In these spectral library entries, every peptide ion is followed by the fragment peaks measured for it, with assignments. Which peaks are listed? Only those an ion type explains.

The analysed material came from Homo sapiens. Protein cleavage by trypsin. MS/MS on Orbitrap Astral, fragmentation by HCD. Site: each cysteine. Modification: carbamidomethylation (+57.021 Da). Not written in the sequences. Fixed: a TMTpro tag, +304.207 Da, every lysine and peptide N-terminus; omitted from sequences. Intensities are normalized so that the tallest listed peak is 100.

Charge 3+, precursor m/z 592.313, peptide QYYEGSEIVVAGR
136.076|100 imm(Y)
175.118|21 y1
215.113|13 y2-NH3
232.139|14 y2
293.113|11 internal YE
303.177|12 y3
305.215|11 intact tag
402.244|19 y4
433.273|47 b1
501.312|54 y5
568.343|14 a2
596.336|90 b2
614.397|22 y6
743.441|16 y7
759.398|20 b3
887.495|25 y9
888.445|18 b4
945.463|9 b5
1014.492|14 b6-H2O
1016.533|14 y10
1161.537|10 b7
Estimated probability: 99%

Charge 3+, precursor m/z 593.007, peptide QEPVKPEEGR
112.087|15 imm(R-NH3)
158.093|10 y1-NH3
175.119|31 y1
215.113|8 y2-NH3
227.103|12 internal EP
232.141|100 y2
305.215|27 intact tag
356.145|13 internal PEE
361.183|44 y3
405.277|10 a1
433.273|56 b1
510.294|16 y6++
534.323|15 a2
562.317|77 b2
570.253|16 y5-NH3
587.279|95 y5
595.873|64 b5++
608.355|78 y8++
629.430|15 internal PVK
659.374|9 b3
672.876|18 y9++
708.921|14 b7++
758.437|23 b4
773.444|24 b8++
1019.583|14 y6
1215.706|51 y8
1344.745|18 y9
Estimated probability: 99%